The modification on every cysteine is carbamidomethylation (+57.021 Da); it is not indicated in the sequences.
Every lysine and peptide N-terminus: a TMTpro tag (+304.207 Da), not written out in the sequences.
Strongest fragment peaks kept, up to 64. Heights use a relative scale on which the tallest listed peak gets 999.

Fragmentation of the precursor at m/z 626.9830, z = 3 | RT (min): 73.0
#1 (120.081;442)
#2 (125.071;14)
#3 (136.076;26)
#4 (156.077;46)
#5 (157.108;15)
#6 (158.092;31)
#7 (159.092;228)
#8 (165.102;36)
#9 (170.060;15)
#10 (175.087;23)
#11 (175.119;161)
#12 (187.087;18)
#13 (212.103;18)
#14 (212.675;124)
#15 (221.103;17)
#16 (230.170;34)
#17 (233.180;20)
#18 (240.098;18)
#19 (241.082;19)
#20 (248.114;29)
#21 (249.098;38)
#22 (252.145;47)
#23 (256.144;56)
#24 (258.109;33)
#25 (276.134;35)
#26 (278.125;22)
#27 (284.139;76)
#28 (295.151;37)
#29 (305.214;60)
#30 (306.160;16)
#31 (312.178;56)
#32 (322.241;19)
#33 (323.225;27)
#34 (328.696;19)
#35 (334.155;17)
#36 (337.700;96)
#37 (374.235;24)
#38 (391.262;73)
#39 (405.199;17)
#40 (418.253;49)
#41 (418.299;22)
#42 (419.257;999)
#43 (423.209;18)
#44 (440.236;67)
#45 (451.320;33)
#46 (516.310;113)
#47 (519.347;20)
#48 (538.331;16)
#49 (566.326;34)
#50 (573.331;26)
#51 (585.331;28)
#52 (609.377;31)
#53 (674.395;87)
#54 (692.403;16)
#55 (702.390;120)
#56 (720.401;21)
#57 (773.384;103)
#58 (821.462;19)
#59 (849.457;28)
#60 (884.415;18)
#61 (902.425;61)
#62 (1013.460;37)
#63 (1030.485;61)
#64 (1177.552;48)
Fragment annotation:
ion	m/z
b1	419.257
immonium F	120.081
immonium W	159.092
y1	175.119
b3	702.390
b2	516.310
y5	773.384
a3	674.395
internal PW	284.139
a1	391.262
y3	440.236
y7	1030.485
y6	902.425
tag ion	305.214
y2	312.178
internal PW-CO	256.144
y8	1177.552
y7-NH3	1013.460
y2-NH3	295.151
internal FQ	276.134
internal QE	258.109
y1-NH3	158.092
b4	849.457
a4	821.462
y3-NH3	423.209
y6-H2O	884.415
internal QE-H2O	240.098
internal WF	334.155
internal WF-CO	306.160
y1-H2O	157.108
Assignment: NPWFQEFWQHR, firm
PTMs: only the fixed ones
Formula: C84[13C]7H120N22[15N]2O20
Explained intensity: 75%
Bond coverage: 9 of 10
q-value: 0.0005
Protein match: Metabotropic glutamate receptor 5 (Grm5, P31424)
Species: Rattus norvegicus
Observed mass: 1877.927 Da
Order not shown by the fragments: F7-W8

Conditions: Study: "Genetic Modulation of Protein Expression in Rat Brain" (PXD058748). The sample was obtained from Rattus norvegicus. Conditions of this sample: material: whole brain. Protein cleavage by trypsin. The instrument was Orbitrap Fusion, and the fragmentation method was HCD.